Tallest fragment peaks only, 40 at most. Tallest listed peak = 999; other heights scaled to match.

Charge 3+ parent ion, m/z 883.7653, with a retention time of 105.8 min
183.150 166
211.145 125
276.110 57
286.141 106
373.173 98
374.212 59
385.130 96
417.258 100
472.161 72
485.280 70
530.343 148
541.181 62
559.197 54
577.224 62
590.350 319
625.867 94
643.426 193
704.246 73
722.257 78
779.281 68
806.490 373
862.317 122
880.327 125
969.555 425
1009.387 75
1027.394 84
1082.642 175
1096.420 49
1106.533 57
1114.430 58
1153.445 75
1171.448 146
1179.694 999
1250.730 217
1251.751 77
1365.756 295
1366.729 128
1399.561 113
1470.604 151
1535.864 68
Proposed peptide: SC[Carbamidomethyl]HSSYGTFSGLDAPLYYLINKR
Confidence in the match: high, 99%
Elemental formula: C119H177N31O36S; Error: +1.8 ppm; Matched intensity: 94%; Backbone bonds with an ion: 18 of 22; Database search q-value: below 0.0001; Protein match: Transferrin (692564, O97158); Species: Bombyx mori; Neutral mass: 2648.274 Da; Order not fixed by the main ion series: S1-H3, N21-R23
Matched peaks: 183.150 -> internal PL-CO, 211.145 -> internal PL, 286.141 -> internal GLD, 373.173 -> internal SGLD, 385.130 -> b3, 417.258 -> y3, 472.161 -> b4, 485.280 -> y7^2+, 530.343 -> y4, 541.181 -> b5-H2O, 559.197 -> b5, 577.224 -> b11-H2O^2+, 590.350 -> y9^2+, 625.867 -> y10^2+, 643.426 -> y5, 704.246 -> b6-H2O, 722.257 -> b6, 779.281 -> b7, 806.490 -> y6, 862.317 -> b8-H2O, 880.327 -> b8, 969.555 -> y7, 1009.387 -> b9-H2O, 1027.394 -> b9, 1082.642 -> y8, 1096.420 -> b10-H2O, 1114.430 -> b10, 1153.445 -> b11-H2O, 1171.448 -> b11, 1179.694 -> y9, 1250.730 -> y10, 1365.756 -> y11, 1399.561 -> b13, 1470.604 -> b14, 1535.864 -> y13

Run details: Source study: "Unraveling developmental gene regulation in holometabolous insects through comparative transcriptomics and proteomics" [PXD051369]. Species of origin: Bombyx mori. The peptides result from digestion with trypsin. Spectra were recorded on Orbitrap Exploris 480 using HCD fragmentation.